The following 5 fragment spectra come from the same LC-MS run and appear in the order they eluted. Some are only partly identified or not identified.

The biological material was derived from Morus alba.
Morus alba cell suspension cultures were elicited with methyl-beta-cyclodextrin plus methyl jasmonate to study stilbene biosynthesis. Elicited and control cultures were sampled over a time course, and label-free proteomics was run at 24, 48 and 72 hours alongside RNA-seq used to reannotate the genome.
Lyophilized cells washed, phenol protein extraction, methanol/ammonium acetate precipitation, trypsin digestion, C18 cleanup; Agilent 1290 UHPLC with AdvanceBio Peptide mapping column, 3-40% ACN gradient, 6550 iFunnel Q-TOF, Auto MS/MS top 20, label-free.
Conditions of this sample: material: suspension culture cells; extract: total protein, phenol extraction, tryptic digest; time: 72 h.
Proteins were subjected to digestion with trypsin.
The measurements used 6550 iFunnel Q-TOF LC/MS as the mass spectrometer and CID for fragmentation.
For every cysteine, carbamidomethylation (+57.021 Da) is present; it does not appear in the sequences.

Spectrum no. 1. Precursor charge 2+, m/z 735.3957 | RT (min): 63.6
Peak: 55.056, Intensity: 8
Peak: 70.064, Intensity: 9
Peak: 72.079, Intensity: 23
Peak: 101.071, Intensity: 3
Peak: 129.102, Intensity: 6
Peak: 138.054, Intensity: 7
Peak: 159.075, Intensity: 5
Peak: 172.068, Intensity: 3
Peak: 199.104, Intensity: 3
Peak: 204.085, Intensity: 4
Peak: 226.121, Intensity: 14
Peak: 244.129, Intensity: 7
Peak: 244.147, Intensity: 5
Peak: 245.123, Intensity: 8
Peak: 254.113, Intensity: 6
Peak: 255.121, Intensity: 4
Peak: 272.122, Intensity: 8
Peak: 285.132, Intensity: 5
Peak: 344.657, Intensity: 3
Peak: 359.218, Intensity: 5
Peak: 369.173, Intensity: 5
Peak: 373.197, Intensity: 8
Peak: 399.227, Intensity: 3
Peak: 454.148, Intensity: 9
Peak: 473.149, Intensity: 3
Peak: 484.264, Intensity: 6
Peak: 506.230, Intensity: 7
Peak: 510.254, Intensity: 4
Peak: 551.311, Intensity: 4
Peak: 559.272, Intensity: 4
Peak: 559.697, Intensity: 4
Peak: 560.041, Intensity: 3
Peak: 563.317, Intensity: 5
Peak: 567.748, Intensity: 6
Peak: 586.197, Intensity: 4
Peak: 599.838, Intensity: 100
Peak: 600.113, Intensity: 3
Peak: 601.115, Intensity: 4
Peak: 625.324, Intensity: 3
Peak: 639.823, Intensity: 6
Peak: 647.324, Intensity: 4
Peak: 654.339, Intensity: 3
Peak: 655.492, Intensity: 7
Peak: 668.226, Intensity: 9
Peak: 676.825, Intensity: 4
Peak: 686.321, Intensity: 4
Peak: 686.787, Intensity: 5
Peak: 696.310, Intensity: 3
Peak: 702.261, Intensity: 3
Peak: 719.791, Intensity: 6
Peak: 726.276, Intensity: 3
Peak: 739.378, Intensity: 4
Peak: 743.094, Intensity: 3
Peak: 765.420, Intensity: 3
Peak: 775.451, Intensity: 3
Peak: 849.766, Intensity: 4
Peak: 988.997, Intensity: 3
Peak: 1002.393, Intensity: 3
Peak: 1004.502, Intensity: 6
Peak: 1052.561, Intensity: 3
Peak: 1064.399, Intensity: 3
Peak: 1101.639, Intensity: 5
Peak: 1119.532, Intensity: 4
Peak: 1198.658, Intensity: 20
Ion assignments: no assignments
Rank 1: not identified

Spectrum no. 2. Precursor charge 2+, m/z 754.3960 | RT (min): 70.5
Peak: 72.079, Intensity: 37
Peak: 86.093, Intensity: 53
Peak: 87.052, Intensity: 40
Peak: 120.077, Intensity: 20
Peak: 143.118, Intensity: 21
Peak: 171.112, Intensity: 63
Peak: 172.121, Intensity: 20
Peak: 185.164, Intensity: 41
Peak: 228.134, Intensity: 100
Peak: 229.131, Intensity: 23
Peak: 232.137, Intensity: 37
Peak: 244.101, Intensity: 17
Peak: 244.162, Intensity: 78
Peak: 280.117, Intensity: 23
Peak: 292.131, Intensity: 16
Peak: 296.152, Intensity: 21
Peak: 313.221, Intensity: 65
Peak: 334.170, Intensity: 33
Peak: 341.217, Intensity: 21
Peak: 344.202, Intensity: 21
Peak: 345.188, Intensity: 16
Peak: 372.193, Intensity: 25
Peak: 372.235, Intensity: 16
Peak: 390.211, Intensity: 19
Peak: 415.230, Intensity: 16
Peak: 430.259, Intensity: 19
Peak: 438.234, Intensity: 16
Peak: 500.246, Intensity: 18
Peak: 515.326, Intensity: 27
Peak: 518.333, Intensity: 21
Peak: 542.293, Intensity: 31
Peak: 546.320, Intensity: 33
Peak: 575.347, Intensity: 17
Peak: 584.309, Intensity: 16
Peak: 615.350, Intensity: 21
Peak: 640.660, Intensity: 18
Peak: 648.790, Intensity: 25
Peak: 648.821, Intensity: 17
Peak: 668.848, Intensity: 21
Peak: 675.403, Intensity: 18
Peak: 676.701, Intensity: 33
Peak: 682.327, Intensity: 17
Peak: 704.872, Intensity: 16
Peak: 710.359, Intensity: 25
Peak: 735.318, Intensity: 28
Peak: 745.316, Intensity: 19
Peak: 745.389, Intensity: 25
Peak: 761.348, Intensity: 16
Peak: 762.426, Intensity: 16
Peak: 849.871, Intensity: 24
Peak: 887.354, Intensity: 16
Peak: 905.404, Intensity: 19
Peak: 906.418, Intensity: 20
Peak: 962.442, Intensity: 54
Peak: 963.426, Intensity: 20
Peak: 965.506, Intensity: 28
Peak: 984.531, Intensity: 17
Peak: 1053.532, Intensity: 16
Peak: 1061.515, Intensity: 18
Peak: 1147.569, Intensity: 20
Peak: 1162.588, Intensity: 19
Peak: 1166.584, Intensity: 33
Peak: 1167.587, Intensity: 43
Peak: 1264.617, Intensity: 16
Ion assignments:
y2 +PK: 244.16
y8: 965.51
y10 +NS: 1166.58
y12^2+ +GI: 668.85
b2 +VA: 171.11
b3 +G: 228.13
b4 +I: 341.22
b6 +NS: 542.29
b5-NH3: 438.23
a2: 143.12
a4: 313.22
precursor-NH3^2+: 745.39
internal-SGF: 292.13
immonium V: 72.08
y10 13C: 1167.59
Rank 1: VAGINSGFFELQPK isolated at M+1 - 25%

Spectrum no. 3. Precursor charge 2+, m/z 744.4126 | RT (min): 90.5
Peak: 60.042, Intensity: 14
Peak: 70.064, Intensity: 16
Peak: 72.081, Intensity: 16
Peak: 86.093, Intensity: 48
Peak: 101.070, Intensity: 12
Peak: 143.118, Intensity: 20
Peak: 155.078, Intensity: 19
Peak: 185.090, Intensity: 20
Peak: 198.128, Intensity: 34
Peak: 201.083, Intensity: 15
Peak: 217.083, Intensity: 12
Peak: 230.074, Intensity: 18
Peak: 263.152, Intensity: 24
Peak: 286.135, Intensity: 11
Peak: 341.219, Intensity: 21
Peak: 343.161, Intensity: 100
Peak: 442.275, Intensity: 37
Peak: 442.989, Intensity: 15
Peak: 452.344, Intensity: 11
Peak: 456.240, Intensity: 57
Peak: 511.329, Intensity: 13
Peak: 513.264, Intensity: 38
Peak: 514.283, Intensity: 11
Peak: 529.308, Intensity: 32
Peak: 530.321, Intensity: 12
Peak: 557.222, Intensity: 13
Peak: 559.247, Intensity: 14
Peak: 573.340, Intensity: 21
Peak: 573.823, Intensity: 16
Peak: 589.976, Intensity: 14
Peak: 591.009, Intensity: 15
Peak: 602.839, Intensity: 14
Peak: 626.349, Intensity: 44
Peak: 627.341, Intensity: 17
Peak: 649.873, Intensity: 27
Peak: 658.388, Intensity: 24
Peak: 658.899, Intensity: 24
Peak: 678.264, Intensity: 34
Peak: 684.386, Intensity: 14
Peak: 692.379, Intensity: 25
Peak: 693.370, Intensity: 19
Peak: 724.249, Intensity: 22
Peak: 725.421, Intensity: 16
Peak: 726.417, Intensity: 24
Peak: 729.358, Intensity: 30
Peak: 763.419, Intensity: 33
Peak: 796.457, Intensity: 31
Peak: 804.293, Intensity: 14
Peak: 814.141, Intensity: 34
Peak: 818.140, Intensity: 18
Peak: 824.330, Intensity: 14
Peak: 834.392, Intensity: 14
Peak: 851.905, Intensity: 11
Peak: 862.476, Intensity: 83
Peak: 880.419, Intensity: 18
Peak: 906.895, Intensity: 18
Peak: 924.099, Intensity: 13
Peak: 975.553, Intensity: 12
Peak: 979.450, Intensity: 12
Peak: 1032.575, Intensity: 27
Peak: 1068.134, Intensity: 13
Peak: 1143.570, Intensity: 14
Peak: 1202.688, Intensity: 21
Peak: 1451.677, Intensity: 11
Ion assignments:
y4: 442.28
y5 +S: 529.31
y6 +Y: 692.38
y7 +A: 763.42
y8 +V: 862.48
y9 +I: 975.55
y10 +G: 1032.58
y11^2+ +I: 573.34
y12 +G: 1202.69
y13^2+ +L: 658.39
b2 +[+43.0058]-EL: 286.14
b3 +G: 343.16
b4 +I: 456.24
b5 +G: 513.26
b6 +I: 626.35
b7 +V: 725.42
b8 +A: 796.46
y13-NH3^2+: 649.87
internal-SP: 185.09
internal-LGIG: 341.22
immonium P: 70.06
immonium V: 72.08
Rank 1: [+43.0058]-ELGIGIVAYSPLGR - 90%

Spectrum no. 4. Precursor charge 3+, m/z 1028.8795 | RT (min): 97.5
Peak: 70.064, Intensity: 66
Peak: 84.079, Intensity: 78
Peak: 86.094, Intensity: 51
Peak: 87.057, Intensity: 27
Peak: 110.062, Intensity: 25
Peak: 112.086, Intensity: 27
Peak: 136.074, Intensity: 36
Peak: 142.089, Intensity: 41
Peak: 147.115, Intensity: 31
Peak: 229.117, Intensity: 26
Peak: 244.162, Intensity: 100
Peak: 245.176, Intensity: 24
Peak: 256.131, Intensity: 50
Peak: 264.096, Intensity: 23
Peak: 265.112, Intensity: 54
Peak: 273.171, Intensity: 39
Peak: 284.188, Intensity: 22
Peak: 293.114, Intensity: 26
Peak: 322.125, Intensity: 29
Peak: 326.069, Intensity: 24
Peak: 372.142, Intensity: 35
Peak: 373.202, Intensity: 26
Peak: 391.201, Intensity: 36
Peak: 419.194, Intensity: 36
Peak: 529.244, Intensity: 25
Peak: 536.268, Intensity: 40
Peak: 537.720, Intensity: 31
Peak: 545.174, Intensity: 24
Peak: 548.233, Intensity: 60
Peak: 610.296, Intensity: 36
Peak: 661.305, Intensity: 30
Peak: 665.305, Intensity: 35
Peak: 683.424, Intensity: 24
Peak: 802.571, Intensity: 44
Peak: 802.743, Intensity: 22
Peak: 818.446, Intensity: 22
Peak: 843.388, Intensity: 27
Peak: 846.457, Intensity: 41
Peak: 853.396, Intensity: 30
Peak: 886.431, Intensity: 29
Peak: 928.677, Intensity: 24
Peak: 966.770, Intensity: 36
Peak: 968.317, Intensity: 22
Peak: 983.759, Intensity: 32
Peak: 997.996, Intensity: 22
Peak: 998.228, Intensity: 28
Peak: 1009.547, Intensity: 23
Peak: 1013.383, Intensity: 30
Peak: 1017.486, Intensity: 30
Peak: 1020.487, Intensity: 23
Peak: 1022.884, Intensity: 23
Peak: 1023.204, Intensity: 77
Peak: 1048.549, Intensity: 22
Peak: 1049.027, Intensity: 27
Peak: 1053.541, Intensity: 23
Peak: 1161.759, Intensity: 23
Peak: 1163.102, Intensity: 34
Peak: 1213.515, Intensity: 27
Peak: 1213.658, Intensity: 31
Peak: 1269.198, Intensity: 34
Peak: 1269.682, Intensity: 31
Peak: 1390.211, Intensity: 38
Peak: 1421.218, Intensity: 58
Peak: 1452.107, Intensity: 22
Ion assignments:
y1 +K: 147.12
y2 +P: 244.16
y3 +E: 373.20
y4 +Y: 536.27
y5 +E: 665.31
y19^2+: 1048.55
y23^2+: 1269.20
b1 +[+27.9949]-L: 142.09
b2 +N: 256.13
b3 +Y: 419.19
b4 +E: 548.23
b25^2+: 1421.22
a3: 391.20
precursor-H2O^3+: 1022.88
precursor-NH3^3+: 1023.20
immonium P: 70.06
immonium L/I: 86.09
immonium Y: 136.07
Rank 1: [+27.9949]-LNYELTVKPVILGLETDHSVVAEYEPK - 40%

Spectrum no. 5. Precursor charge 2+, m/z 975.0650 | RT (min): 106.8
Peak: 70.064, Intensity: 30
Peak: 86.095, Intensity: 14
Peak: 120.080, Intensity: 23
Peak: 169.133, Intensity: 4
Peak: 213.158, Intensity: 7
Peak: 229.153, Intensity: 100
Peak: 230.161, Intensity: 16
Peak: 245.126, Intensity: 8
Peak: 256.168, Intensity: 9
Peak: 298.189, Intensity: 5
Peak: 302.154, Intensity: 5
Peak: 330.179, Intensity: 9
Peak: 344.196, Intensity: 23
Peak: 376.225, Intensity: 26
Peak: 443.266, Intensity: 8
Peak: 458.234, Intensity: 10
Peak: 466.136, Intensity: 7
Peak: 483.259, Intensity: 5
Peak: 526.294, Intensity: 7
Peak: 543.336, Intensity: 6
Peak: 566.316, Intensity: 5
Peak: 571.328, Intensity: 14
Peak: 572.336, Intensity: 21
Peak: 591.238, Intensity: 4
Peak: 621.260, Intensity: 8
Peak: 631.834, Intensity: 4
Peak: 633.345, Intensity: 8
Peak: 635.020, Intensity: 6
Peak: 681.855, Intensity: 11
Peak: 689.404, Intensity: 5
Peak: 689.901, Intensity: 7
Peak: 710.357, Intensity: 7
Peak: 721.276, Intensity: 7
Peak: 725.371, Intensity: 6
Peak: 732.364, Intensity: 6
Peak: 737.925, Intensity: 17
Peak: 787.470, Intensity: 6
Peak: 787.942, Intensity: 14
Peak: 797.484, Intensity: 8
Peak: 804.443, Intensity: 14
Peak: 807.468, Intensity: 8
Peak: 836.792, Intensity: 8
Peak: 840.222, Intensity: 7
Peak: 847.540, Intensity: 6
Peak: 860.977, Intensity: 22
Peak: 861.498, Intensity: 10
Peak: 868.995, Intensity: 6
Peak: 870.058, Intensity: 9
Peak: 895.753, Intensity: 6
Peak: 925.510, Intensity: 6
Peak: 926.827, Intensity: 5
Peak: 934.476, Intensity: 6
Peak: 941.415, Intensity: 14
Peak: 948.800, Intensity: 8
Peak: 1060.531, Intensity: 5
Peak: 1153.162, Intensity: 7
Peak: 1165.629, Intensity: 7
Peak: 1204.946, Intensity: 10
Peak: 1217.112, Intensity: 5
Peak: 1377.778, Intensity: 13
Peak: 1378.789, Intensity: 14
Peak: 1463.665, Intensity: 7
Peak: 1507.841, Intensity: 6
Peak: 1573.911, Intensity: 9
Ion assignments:
y2 +PL: 229.15
y3 +F: 376.23
y5 +PV: 572.34
y12: 1378.79
y12^2+: 689.90
y16^2+: 869.00
b2 +LV: 213.16
b3 +M: 344.20
b4 +V: 443.27
b6 +GA: 571.33
b9 +PEK: 925.51
b13: 1377.78
b13^2+: 689.40
b14^2+ +P: 737.93
b15 +V: 1573.91
b15^2+: 787.47
b16^2+ +F: 860.98
internal-FP: 245.13
immonium P: 70.06
immonium L/I: 86.10
immonium F: 120.08
Rank 1: LVMVGAPEKPLELPVFPL - 99%